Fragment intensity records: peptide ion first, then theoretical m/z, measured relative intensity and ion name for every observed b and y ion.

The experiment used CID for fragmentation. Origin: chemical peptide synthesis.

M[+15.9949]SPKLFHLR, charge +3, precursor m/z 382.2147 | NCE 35
175.119 | 7 = y_1;
213.135 | 22 = y_3++;
230.615 | 1 = b_4++;
235.075 | 14 = b_2;
286.669 | 7 = y_4++;
287.157 | 4 = b_5++;
288.203 | 26 = y_2;
332.127 | 2 = b_3;
343.211 | 9 = y_5++;
360.691 | 13 = b_6++;
407.258 | 5 = y_6++;
425.262 | 19 = y_3;
455.785 | 100 = y_7++;
460.222 | 5 = b_4;
499.301 | 40 = y_8++;
572.330 | 8 = y_4;
573.307 | 6 = b_5;
685.414 | 8 = y_5;
720.375 | 3 = b_6;
813.509 | 1 = y_6

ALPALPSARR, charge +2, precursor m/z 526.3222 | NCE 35
175.119 | 4 = y_1;
185.128 | 1 = b_2;
282.181 | 8 = b_3;
293.675 | 4 = y_5++;
331.220 | 1 = y_2;
350.217 | 3 = y_6++;
353.218 | 10 = b_4;
385.735 | 1 = y_7++;
402.257 | 1 = y_3;
434.262 | 100 = y_8++;
439.266 | 1 = b_9++;
466.302 | 5 = b_5;
489.289 | 1 = y_4;
490.804 | 3 = y_9++;
563.355 | 1 = b_6;
586.342 | 25 = y_5;
650.387 | 1 = b_7;
699.426 | 3 = y_6;
721.424 | 1 = b_8;
770.463 | 2 = y_7;
867.516 | 5 = y_8;
877.525 | 6 = b_9

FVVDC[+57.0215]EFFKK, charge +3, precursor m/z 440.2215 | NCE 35
138.108 | 1 = y_2++;
147.113 | 1 = y_1;
247.144 | 14 = b_2;
275.208 | 1 = y_2;
285.176 | 1 = y_4++;
346.213 | 1 = b_3;
349.697 | 1 = y_5++;
422.276 | 2 = y_3;
429.713 | 7 = y_6++;
461.239 | 1 = b_4;
487.226 | 8 = y_7++;
536.760 | 100 = y_8++;
569.345 | 1 = y_4;
586.294 | 13 = y_9++;
586.776 | 13 = b_9++;
621.270 | 1 = b_5;
698.387 | 1 = y_5;
750.313 | 1 = b_6;
858.418 | 1 = y_6;
897.381 | 1 = b_7;
973.445 | 1 = y_7;
1044.450 | 1 = b_8

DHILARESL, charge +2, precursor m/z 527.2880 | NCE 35
219.134 | 1 = y_2;
240.134 | 1 = b_4++;
253.093 | 68 = b_2;
288.161 | 1 = y_5++;
344.703 | 1 = y_6++;
348.177 | 12 = y_3;
353.703 | 2 = b_6++;
366.177 | 61 = b_3;
401.245 | 1 = y_7++;
418.225 | 8 = b_7++;
461.741 | 40 = b_8++;
469.775 | 36 = y_8++;
479.261 | 16 = b_4;
504.278 | 17 = y_4;
550.298 | 5 = b_5;
575.315 | 38 = y_5;
688.399 | 100 = y_6;
706.399 | 3 = b_6;
801.483 | 70 = y_7;
835.442 | 3 = b_7;
922.474 | 2 = b_8;
938.542 | 1 = y_8